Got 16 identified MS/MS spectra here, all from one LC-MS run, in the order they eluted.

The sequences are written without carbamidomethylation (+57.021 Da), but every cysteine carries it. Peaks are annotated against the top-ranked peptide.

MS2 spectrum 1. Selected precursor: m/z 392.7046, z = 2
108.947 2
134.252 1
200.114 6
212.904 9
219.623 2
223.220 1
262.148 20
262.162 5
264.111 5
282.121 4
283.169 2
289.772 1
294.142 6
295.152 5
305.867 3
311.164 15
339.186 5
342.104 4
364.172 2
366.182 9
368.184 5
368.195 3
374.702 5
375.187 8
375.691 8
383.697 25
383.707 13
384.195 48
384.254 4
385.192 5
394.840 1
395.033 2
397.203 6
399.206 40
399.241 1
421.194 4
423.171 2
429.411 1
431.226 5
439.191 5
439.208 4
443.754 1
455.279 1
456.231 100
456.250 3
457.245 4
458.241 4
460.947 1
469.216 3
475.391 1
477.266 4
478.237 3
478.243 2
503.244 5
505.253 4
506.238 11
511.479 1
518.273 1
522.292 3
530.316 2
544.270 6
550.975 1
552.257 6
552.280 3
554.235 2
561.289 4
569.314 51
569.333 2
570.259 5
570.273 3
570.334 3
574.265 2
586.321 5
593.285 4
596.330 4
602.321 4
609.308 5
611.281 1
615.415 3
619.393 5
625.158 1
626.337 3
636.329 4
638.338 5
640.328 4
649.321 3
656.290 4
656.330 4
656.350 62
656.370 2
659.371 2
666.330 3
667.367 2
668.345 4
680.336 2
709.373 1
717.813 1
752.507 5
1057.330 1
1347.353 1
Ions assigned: y2 = 262.148 | internal GHS-H2O = 264.111 | internal GHS = 282.121 | b4-H2O = 368.195 | precursor-H2O^2+ = 383.697 | precursor-NH3^2+ = 384.195 | y3 = 399.206 | y4-NH3 = 439.208 | y4 = 456.231 | b5-H2O = 505.253 | b5-NH3 = 506.238 | y5-NH3 = 552.280 | y5 = 569.314 | y6-H2O = 638.338 | y6 = 656.350
Top hit: QSLGHSR
Certainty: 0.99
Error: -5.2 ppm; Bonds covered: 5 of 6; Organism: Homo sapiens; Neutral mass: 783.395 Da

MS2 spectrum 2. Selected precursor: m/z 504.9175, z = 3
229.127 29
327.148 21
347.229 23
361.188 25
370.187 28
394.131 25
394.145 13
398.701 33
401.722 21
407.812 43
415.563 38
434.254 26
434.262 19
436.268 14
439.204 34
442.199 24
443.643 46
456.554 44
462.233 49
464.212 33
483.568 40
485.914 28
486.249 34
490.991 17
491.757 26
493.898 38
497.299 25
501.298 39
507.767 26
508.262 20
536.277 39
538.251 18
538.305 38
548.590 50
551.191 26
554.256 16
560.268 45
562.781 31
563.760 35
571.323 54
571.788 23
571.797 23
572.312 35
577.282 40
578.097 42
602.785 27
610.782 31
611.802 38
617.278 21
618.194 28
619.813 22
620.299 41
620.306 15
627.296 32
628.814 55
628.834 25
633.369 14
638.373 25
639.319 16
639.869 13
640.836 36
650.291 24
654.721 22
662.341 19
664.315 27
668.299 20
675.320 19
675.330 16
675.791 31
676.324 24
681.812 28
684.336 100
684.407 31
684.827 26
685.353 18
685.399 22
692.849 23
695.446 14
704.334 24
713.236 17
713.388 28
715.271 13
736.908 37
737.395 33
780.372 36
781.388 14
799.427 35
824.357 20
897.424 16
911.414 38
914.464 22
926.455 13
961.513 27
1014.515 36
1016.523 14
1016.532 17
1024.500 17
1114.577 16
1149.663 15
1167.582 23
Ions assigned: a3 = 229.127 | y3 = 347.229 | y4 = 434.262 | y12^3+ = 462.233 | y13^3+ = 485.914 | y13^3+ 13C = 486.249 | y9^2+ = 507.767 | y10-H2O^2+ = 562.781 | y5 = 571.323 | y10^2+ = 571.797 | y11-H2O^2+ = 619.813 | y11-NH3^2+ = 620.299 | y11^2+ = 628.814 | b13-NH3^2+ = 675.320 | y12-NH3^2+ = 684.336 | y6 = 684.407 | y12^2+ = 692.849 | y7 = 799.427 | y9 = 1014.515
Top hit: GAQNQTNDIHSISK
Certainty: 0.99
Error: -1.4 ppm; Bonds covered: 10 of 13; Organism: Candidatus Lokiarchaeum; Neutral mass: 1511.731 Da

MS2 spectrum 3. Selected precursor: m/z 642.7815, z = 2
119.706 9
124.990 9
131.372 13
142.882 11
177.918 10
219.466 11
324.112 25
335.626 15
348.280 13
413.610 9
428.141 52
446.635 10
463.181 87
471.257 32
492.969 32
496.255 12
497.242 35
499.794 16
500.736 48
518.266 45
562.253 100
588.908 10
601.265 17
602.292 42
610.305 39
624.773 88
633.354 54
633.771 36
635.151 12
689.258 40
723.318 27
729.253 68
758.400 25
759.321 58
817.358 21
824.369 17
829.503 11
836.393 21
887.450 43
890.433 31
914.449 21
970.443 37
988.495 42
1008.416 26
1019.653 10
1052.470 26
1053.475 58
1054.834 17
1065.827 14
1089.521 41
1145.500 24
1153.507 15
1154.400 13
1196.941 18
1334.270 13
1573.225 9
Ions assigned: b4 = 463.181 | b5 = 562.253 | precursor-H2O^2+ = 633.771 | y5 = 723.318 | y8 = 1052.470 | y9-CH4SO = 1089.521 | y9 = 1153.507
Top hit: MTTEVYHEM(+15.99)K
Certainty: 0.90
Error: -3.2 ppm; Bonds covered: 4 of 9; Organism: Candidatus Lokiarchaeum; Neutral mass: 1283.548 Da

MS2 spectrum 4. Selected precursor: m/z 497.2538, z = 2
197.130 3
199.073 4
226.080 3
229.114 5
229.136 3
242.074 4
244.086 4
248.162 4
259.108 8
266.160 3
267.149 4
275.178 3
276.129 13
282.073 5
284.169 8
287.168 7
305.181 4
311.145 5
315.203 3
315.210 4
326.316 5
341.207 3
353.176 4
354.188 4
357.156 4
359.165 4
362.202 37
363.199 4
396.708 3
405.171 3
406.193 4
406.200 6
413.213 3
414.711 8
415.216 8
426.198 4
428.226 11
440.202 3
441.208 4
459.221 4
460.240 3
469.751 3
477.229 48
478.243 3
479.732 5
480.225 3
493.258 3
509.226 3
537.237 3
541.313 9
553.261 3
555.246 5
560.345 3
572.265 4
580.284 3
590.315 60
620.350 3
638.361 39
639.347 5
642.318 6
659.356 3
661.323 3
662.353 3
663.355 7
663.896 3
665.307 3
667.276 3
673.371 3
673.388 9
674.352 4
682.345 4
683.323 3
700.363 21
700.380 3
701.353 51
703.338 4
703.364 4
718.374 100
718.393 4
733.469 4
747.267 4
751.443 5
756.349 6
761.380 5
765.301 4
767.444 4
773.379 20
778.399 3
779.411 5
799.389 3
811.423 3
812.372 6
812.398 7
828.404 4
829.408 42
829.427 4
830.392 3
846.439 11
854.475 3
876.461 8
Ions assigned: y2 = 248.162 | b2-NH3 = 259.108 | b2 = 276.129 | y3-H2O = 287.168 | y3 = 305.181 | y4 = 362.202 | y8-H2O^2+ = 414.711 | y8-H2O^2+ 13C = 415.216 | y5-H2O = 459.221 | y5 = 477.229 | y6 = 590.315 | y7-H2O = 700.363 | y7-NH3 = 701.353 | y7 = 718.374 | y8-NH3 = 829.408 | y8 = 846.439
Top hit: FQQLDGGTK
Certainty: 0.99
Error: +0.3 ppm; Bonds covered: 7 of 8; Organism: Candidatus Lokiarchaeum; Neutral mass: 992.493 Da

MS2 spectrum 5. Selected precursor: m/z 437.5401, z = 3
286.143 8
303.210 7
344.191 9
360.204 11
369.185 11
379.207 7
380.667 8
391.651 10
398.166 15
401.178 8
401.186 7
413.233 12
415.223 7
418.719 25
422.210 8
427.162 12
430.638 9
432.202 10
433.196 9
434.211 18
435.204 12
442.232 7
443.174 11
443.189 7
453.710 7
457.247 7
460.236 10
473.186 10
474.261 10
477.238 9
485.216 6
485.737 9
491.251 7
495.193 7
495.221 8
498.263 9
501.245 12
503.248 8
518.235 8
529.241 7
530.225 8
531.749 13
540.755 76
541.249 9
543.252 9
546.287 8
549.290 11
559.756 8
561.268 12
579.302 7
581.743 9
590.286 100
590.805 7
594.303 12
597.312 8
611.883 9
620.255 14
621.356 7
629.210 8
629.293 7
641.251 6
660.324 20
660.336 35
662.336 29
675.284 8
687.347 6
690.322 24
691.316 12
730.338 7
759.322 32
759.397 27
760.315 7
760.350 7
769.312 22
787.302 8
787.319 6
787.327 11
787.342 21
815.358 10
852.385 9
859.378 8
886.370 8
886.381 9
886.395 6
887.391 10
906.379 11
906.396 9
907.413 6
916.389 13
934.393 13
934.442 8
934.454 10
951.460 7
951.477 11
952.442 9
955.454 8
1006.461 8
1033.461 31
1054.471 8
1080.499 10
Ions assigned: b6^2+ = 380.667 | internal DER = 401.178 | y7^2+ = 418.719 | internal EDER = 530.225 | y9-H2O^2+ = 531.749 | y9^2+ = 540.755 | y10^2+ = 590.286 | y8-NH3 = 934.442 | y8 = 951.460 | y9 = 1080.499
Top hit: MVEDEREGAFK
Certainty: 0.95
Error: +0.9 ppm; Bonds covered: 5 of 10; Organism: Candidatus Lokiarchaeum; Neutral mass: 1309.598 Da

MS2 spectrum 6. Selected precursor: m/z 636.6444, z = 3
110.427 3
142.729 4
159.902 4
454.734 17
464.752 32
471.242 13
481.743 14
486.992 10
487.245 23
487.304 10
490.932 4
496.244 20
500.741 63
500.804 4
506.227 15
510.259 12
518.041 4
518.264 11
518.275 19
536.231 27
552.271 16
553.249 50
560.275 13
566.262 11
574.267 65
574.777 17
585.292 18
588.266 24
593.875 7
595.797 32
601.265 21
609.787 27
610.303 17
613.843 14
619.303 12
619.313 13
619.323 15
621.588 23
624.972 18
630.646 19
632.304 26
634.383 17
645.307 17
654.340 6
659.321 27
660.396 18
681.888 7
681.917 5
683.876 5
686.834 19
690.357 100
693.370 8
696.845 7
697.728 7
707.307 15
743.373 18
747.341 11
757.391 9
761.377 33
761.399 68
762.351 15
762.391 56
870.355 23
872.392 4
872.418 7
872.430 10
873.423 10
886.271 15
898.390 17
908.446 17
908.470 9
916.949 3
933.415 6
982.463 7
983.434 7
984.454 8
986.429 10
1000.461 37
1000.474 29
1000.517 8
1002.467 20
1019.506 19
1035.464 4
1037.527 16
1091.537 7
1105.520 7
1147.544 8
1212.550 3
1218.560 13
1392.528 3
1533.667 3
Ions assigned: y8^2+ = 454.734 | b8^2+ = 500.741 | y9-NH3^2+ = 510.259 | y4 = 518.264 | b9^2+ = 574.267 | b10^2+ = 609.787 | y5 = 619.313 | precursor-H2O^3+ = 630.646 | b11^2+ = 645.307 | b12-H2O^2+ = 686.834 | y6 = 690.357 | y7-H2O = 743.373 | b6 = 757.391 | y7 = 761.399 | b7 = 872.418 | y8 = 908.470 | b8-H2O = 982.463 | b8-NH3 = 983.434 | b8 = 1000.474 | y9-NH3 = 1019.506 | b9 = 1147.544 | b10 = 1218.560
Top hit: LTREEQDQFAATSQQR
Certainty: 0.90
Error: -1.0 ppm; Bonds covered: 7 of 15; Organism: Candidatus Lokiarchaeum; Neutral mass: 1906.911 Da

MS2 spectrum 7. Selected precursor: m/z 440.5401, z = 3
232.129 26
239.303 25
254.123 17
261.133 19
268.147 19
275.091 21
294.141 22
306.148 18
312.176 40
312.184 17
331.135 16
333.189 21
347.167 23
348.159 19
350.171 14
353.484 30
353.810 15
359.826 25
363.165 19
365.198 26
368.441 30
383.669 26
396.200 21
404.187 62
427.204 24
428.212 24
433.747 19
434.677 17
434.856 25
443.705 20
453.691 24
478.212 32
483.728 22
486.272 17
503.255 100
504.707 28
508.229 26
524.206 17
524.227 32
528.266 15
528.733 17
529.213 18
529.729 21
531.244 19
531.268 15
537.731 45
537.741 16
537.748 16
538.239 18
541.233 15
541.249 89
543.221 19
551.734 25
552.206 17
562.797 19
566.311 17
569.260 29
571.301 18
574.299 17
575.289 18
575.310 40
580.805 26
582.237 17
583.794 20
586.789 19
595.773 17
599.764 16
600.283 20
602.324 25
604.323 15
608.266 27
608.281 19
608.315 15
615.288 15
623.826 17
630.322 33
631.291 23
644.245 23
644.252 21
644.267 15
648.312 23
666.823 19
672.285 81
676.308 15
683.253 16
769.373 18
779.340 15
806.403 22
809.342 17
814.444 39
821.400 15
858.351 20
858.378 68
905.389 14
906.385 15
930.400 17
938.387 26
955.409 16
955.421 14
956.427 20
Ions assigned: y2 = 312.176 | b3 = 365.198 | y3 = 427.204 | precursor-NH3^3+ = 434.856 | y7^2+ = 478.212 | y4-NH3 = 524.227 | y8-H2O^2+ = 537.741 | y8-NH3^2+ = 538.239 | y4 = 541.249 | b5-H2O = 630.322 | b5-NH3 = 631.291 | internal PWMND = 644.252 | y5 = 672.285 | y6 = 858.378 | y7-NH3 = 938.387 | y7 = 955.421
Top hit: NLHPWMNDHR
Certainty: 0.99
Error: -0.3 ppm; Bonds covered: 6 of 9; Organism: Candidatus Lokiarchaeum; Neutral mass: 1318.598 Da

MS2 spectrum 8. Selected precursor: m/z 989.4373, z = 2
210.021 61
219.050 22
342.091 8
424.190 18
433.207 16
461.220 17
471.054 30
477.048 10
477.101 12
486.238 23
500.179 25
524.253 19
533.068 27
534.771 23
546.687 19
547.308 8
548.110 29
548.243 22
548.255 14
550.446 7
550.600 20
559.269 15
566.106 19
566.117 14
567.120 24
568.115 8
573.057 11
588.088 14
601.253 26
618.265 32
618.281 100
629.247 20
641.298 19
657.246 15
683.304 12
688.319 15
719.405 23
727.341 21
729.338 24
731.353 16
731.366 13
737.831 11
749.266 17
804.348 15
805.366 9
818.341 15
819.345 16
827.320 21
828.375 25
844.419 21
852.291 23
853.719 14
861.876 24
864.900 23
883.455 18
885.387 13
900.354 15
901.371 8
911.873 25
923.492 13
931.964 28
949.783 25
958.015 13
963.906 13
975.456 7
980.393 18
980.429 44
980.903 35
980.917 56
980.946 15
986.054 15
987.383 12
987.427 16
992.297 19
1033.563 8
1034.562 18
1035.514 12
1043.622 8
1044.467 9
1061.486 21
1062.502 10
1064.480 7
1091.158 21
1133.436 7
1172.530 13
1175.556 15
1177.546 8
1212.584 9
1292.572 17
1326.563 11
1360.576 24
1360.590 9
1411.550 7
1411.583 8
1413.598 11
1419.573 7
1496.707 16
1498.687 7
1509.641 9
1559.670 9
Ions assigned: y3 = 433.207 | b6 = 559.269 | y5-NH3 = 601.253 | y5 = 618.281 | b7 = 688.319 | y6 = 731.366 | y14^2+ = 818.341 | y7-NH3 = 828.375 | b9-NH3 = 900.354 | precursor-H2O^2+ = 980.429 | precursor-NH3^2+ = 980.917 | b10-NH3 = 987.383 | y9-NH3 = 1044.467 | y9 = 1061.486 | b13 = 1360.590 | b14-H2O = 1413.598 | y12 = 1419.573
Top hit: VGVSTDEDNSENIANEER
Certainty: 0.90
Error: +2.1 ppm; Bonds covered: 7 of 17; Organism: Candidatus Lokiarchaeum; Neutral mass: 1976.860 Da

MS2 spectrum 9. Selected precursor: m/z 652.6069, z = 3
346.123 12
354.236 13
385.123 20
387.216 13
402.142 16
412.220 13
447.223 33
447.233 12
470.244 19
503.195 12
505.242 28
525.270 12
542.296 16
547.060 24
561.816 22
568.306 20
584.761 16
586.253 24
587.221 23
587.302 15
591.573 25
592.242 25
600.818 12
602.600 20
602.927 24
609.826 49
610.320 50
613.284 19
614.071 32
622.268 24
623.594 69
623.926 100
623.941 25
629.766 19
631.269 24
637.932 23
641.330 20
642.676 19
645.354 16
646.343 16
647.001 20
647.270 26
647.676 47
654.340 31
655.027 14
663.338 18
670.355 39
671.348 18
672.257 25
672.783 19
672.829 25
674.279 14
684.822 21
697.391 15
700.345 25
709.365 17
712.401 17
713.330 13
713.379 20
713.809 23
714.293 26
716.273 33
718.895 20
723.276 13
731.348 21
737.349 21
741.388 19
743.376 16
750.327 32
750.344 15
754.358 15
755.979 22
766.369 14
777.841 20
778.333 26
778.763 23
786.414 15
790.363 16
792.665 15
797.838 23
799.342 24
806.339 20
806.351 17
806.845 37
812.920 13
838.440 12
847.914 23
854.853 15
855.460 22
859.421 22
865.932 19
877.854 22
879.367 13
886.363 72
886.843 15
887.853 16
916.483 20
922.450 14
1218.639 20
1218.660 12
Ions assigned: b4 = 402.142 | y4 = 613.284 | y15^3+ = 623.594 | y15^3+ 13C = 623.926 | precursor-CH4SO^3+ = 631.269 | b12^2+ = 672.257 | y5 = 750.327 | y12^2+ = 777.841 | y13-NH3^2+ = 797.838 | y13^2+ = 806.351 | y14-NH3^2+ = 877.854 | y6 = 879.367 | y14^2+ = 886.363
Top hit: SPCGEGTTTWEHYQM(+15.99)R
Certainty: 0.90
Error: +2.6 ppm; Bonds covered: 7 of 15; Organism: Candidatus Lokiarchaeum; Neutral mass: 1954.799 Da

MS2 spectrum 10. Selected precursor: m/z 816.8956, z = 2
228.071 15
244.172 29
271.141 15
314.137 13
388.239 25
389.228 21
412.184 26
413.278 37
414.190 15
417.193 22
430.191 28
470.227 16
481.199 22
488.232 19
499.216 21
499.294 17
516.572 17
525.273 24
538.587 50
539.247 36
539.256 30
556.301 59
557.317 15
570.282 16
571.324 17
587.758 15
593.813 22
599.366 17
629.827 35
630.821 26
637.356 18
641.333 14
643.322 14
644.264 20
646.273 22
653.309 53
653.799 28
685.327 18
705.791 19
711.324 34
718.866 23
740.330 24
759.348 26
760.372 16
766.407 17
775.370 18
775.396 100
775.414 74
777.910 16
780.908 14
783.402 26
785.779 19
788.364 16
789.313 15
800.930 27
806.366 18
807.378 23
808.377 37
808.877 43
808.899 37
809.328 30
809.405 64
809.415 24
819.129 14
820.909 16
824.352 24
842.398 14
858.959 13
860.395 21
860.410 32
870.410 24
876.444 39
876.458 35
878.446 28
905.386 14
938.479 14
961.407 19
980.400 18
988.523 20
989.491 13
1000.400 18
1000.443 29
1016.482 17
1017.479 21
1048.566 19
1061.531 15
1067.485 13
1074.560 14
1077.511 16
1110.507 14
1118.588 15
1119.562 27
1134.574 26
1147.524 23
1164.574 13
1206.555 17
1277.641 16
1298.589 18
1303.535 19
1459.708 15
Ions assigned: y3 = 388.239 | y9-NH3^2+ = 481.199 | y10^2+ = 539.247 | b5 = 556.301 | y11-H2O^2+ = 587.758 | b6-H2O = 637.356 | y12^2+ = 653.309 | y7-H2O = 788.364 | y7 = 806.366 | precursor-NH3^2+ = 808.377 | precursor-NH3^2+ 13C = 808.877 | b8-H2O = 809.405 | y9-NH3 = 961.407 | y10 = 1077.511
Top hit: VLDLDVGDTDSDGRR
Certainty: 0.90
Error: +1.0 ppm; Bonds covered: 4 of 14; Organism: Candidatus Lokiarchaeum; Neutral mass: 1631.777 Da

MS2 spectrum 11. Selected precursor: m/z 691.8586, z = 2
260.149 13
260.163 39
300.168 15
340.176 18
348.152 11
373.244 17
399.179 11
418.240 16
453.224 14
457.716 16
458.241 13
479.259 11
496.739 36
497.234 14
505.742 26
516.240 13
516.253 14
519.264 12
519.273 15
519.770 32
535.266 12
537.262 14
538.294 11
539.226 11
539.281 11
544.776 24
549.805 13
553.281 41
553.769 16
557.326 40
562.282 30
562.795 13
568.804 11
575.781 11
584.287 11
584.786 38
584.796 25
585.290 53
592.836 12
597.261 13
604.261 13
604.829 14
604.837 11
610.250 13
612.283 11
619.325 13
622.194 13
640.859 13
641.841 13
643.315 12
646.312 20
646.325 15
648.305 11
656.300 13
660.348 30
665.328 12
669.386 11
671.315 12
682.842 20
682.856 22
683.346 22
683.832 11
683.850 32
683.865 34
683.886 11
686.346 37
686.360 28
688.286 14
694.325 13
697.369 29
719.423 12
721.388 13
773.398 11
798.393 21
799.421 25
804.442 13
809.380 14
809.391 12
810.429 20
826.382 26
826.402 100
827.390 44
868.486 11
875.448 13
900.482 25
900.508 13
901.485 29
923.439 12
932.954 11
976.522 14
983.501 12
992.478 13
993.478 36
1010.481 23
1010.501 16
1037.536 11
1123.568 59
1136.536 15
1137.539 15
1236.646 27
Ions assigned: y4 = 516.240 | y9^2+ = 519.273 | y10-H2O^2+ = 575.781 | b5 = 584.287 | y10^2+ = 584.796 | precursor-H2O^2+ = 682.856 | precursor-NH3^2+ = 683.346 | precursor-NH3^2+ 13C = 683.850 | y6 = 686.346 | b6 = 697.369 | y8 = 900.482 | y9 = 1037.536
Top hit: TIMHTIGLEPDR
Certainty: 0.90
Error: +0.2 ppm; Bonds covered: 6 of 11; Organism: Candidatus Lokiarchaeum; Neutral mass: 1381.703 Da

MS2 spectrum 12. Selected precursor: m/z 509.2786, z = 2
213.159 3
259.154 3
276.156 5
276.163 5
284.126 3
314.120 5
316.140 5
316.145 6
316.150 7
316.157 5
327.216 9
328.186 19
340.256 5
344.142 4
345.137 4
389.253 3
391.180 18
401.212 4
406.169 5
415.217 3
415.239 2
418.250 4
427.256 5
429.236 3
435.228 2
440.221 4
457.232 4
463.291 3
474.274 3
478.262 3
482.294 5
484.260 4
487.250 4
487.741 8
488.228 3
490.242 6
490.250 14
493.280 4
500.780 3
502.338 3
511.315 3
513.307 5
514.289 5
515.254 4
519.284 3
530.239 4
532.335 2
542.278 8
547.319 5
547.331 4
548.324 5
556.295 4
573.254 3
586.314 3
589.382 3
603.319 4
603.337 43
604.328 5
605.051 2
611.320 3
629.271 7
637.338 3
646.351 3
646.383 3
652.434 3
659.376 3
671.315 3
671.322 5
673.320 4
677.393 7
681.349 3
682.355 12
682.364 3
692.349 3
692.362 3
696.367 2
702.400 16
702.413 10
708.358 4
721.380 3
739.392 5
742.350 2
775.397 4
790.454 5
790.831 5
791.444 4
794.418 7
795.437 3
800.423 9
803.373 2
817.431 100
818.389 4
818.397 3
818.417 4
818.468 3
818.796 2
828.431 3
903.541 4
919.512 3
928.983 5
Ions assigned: y2 = 276.156 | b3 = 316.150 | internal LDV = 328.186 | internal VDE = 344.142 | y3 = 391.180 | b4 = 415.217 | internal DVLV = 427.256 | internal LVDE = 457.232 | y4 = 490.250 | y5-NH3 = 586.314 | y5 = 603.337 | y6 = 702.400 | y7 = 817.431
Top hit: SLDVLVDEK
Certainty: 0.99
Error: +3.6 ppm; Bonds covered: 6 of 8; Organism: Candidatus Lokiarchaeum; Neutral mass: 1016.543 Da

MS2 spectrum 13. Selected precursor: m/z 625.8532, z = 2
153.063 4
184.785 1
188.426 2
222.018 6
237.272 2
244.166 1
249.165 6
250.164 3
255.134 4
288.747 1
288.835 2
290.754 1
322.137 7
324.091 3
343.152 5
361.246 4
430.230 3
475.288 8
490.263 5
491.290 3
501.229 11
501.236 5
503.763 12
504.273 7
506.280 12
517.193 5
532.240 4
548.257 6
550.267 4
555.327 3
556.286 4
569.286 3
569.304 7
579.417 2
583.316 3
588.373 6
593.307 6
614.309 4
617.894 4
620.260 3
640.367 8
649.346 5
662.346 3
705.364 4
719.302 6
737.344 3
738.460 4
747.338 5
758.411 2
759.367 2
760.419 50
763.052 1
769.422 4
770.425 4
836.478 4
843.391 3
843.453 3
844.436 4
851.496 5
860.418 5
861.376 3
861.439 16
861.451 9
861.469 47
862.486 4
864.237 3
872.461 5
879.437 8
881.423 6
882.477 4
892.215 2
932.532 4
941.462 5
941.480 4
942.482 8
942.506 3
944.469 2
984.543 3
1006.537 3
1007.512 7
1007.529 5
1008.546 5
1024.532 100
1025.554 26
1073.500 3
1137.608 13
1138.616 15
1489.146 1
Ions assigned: internal YTG = 322.137 | y3 = 361.246 | y4 = 475.288 | b4 = 491.290 | y9-H2O^2+ = 503.763 | y10^2+ = 569.304 | y5 = 588.373 | b7-H2O = 758.411 | y7 = 760.419 | y8-H2O = 843.453 | y8-NH3 = 844.436 | y8 = 861.469 | b8-H2O = 872.461 | y9-NH3 = 1007.512 | y9 = 1024.532 | y10 = 1137.608 | y10 13C = 1138.616
Top hit: ILYTGDINTIK
Certainty: 0.99
Error: +0.0 ppm; Bonds covered: 7 of 10; Organism: Candidatus Lokiarchaeum; Neutral mass: 1249.692 Da

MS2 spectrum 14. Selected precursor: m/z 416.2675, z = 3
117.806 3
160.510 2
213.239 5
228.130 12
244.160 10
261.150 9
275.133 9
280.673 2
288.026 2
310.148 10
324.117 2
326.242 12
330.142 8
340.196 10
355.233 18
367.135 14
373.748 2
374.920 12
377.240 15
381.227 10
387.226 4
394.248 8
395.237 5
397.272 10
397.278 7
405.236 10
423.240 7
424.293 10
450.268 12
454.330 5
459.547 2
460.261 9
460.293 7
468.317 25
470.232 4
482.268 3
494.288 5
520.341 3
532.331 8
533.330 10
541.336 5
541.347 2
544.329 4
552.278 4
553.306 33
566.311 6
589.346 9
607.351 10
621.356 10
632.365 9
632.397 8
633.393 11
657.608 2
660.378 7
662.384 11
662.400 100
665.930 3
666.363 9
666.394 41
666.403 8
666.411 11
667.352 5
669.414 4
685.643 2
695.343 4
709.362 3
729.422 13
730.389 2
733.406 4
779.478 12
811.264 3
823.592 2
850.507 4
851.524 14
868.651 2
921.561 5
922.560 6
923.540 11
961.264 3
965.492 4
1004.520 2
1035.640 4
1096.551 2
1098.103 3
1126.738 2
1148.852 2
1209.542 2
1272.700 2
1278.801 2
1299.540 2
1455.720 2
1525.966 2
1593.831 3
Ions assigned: b3 = 326.242 | y3 = 381.227 | b4 = 397.278 | b5 = 468.317 | y4 = 482.268 | y5 = 553.306 | y6 = 666.394 | y7 = 779.478 | y8 = 850.507 | y9 = 921.561
Top hit: VILAAIIATHPK
Certainty: 0.99
Error: -0.2 ppm; Bonds covered: 7 of 11; Organism: Candidatus Lokiarchaeum; Neutral mass: 1245.781 Da

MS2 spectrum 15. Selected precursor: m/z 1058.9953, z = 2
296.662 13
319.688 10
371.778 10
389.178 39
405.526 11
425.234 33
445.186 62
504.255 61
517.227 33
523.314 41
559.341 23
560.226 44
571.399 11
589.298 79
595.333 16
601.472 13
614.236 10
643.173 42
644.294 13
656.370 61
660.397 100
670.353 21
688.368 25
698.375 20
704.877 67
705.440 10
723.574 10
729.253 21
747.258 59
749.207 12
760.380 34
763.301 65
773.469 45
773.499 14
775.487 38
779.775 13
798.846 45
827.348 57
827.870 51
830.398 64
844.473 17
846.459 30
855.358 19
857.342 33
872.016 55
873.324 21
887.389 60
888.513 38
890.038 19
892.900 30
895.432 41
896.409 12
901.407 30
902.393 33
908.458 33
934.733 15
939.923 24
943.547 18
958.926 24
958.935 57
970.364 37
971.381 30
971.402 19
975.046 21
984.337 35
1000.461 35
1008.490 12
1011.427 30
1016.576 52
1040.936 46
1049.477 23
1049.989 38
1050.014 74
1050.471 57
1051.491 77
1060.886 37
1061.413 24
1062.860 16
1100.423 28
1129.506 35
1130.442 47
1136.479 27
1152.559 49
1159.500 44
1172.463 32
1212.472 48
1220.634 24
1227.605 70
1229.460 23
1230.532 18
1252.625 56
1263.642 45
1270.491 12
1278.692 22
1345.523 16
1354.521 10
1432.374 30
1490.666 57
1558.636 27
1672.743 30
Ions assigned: b5 = 517.227 | y5 = 559.341 | b6-NH3 = 614.236 | y6 = 660.397 | y7 = 773.469 | b15-H2O^2+ = 827.348 | b8 = 855.358 | y8 = 888.513 | y9 = 1016.576 | precursor-H2O^2+ = 1049.989 | precursor-NH3^2+ = 1050.471 | b11-NH3 = 1212.472 | b11 = 1229.460 | b14 = 1558.636
Top hit: AWAMGNSHDMQDLTLEIGK
Certainty: 0.90
Error: +2.0 ppm; Bonds covered: 7 of 18; Organism: Candidatus Lokiarchaeum; Neutral mass: 2115.976 Da

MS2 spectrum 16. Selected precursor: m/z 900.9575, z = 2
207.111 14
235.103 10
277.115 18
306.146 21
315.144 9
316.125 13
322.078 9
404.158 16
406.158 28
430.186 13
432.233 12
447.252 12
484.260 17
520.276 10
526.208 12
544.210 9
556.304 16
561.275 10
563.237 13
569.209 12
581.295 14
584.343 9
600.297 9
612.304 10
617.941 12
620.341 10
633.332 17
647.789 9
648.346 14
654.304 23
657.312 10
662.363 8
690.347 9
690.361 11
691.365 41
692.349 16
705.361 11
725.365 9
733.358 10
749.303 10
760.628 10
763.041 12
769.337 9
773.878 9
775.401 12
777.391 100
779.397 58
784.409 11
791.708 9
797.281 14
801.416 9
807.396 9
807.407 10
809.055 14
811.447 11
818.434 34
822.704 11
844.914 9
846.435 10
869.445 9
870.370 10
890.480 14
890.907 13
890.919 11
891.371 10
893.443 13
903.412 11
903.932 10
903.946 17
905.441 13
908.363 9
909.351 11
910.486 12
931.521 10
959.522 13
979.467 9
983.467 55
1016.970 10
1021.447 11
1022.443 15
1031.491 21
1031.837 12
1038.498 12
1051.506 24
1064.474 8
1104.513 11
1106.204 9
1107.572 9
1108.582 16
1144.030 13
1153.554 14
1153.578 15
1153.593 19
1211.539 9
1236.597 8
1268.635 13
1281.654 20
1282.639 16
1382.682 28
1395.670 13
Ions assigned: a2 = 207.111 | b3 = 306.146 | b5 = 520.276 | a6 = 620.341 | b6 = 648.346 | y5 = 654.304 | b7 = 705.361 | y14-NH3^2+ = 775.401 | b8-NH3 = 801.416 | b8 = 818.434 | y7 = 870.370 | b9 = 931.521 | y8 = 983.467 | y10 = 1153.578 | y11 = 1281.654 | y12 = 1382.682
Top hit: SFAITQGIIESYETNK
Certainty: 0.99
Error: +3.5 ppm; Bonds covered: 8 of 15; Organism: Candidatus Lokiarchaeum; Neutral mass: 1799.900 Da

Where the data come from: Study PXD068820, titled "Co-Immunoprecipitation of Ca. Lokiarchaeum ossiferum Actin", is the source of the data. The material is from Candidatus Lokiarchaeum ossiferum. Conditions of this sample: material: formaldehyde-crosslinked cell lysate; treatment: IgG beads (control); extract: immunoprecipitation, on-bead digest. Protease for the digest: trypsin. Source instrument: timsTOF HT.